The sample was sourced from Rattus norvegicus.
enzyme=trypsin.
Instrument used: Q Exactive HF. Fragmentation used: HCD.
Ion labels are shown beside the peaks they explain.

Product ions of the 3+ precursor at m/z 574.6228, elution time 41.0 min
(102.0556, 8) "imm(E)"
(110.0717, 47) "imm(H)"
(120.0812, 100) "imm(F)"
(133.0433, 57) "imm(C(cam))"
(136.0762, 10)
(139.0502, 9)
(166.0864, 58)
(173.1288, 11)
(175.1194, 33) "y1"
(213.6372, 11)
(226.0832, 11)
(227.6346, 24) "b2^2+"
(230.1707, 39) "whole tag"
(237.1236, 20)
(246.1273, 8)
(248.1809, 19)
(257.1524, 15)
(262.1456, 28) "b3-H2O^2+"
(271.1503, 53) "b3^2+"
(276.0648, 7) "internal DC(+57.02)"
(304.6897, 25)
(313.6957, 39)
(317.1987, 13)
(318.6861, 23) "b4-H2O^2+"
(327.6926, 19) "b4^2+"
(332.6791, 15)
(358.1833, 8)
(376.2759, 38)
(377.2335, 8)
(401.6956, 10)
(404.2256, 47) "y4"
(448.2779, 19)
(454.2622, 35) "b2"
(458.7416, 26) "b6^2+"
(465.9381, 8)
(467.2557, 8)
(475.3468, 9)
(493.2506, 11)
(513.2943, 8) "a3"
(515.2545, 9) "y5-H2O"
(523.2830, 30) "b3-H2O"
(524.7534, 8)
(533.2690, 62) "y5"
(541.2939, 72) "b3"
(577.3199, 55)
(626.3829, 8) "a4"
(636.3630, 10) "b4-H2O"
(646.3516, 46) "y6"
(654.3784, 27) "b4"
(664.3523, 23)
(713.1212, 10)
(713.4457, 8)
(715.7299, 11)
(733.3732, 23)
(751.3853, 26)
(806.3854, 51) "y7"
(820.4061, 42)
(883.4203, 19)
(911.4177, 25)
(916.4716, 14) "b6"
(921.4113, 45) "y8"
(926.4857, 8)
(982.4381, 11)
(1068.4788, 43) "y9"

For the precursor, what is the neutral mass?
M = (m/z − 1.00728) × 3 = 1720.847 Da.

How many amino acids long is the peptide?
The peptide is 13 residues long.

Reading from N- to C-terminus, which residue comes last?
Arginine (R).

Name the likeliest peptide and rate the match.
(+229.16)-SHSIFDC(+57.02)LESAAR - very strong, 99%
Probably mixed in: (+229.16)-FAESSC(+57.02)AF, 2+, precursor 574.27. Ions: y1 166.0864, y2 237.1236, b2 448.2779, b3 577.3199, b4 664.3523, b5 751.3853, b6 911.4177